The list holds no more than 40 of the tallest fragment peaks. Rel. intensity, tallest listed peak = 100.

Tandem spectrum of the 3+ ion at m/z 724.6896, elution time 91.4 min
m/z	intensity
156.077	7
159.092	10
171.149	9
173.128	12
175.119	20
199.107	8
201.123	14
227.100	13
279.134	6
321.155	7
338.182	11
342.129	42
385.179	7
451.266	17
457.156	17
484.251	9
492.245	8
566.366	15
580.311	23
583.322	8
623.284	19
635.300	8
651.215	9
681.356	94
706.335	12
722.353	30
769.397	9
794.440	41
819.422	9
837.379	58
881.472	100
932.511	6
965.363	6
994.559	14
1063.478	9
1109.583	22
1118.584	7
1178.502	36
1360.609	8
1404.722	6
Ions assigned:
ion	m/z
y1 +R	175.119
y2 +Y	338.182
y3 +L	451.266
y4 +E	580.311
y5 +T	681.356
y6 +I	794.440
y7 +S	881.472
y8 +I	994.559
y9 +D	1109.583
b4	492.245
b5 +M	623.284
b6 +V	722.353
b7 +D	837.379
b9 +PE	1063.478
b10 +D	1178.502
y2-NH3	321.155
b12-H2O	1360.609
int. IS-CO	173.128
int. PE-CO	199.107
int. IS	201.123
int. PE	227.100
int. DPE	342.129
int. DPED	457.156
Peptide candidates:
- KEYAMVDPEDISITELYR (99%)
Mods: none; Precursor error: +0.6 ppm; Intensity explained: 81%; Organism: Rattus norvegicus; Neutral mass: 2171.047 Da

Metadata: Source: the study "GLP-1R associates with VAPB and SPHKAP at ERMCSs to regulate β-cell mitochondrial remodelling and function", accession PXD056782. Sample from Rattus norvegicus. enzyme=trypsin. The spectra come from Q Exactive, and fragmentation was by HCD.